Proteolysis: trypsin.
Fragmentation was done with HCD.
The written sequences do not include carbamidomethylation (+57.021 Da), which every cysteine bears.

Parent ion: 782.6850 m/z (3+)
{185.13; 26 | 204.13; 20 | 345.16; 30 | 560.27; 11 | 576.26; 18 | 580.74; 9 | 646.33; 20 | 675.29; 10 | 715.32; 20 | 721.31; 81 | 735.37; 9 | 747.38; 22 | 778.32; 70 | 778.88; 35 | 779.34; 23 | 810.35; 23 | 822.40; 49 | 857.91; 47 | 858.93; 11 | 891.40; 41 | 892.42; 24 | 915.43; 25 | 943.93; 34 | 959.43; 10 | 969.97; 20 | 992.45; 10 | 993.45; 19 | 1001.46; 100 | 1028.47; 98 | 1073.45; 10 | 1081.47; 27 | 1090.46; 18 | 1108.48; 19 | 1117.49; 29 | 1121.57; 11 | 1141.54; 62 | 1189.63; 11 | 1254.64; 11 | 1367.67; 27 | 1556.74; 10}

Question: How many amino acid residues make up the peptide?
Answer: Residue count: 22.

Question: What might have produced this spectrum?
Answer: IACN[+0.9840]GDASSSQIIHISDENEGK
Certainty: 90%

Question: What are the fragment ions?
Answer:
* 185.13 = b2
* 204.13 = y2
* 345.16 = b3
* 576.26 = y5
* 735.37 = y13^2+
* 778.32 = y7
* 778.88 = y14^2+
* 822.40 = y15^2+
* 857.91 = y16^2+
* 891.40 = y8
* 915.43 = y17^2+
* 943.93 = y18^2+
* 992.45 = y19-H2O^2+
* 1001.46 = y19^2+
* 1028.47 = y9
* 1081.47 = y20^2+
* 1108.48 = y21-NH3^2+
* 1141.54 = y10
* 1254.64 = y11
* 1556.74 = y14

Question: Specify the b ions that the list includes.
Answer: b2 and b3.

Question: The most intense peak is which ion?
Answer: Ion y19^2+ is the peak at m/z 1001.46: the last 19 residues (NGDASSSQIIHISDENEGK), charge 2+.

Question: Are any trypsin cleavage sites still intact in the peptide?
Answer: No, none.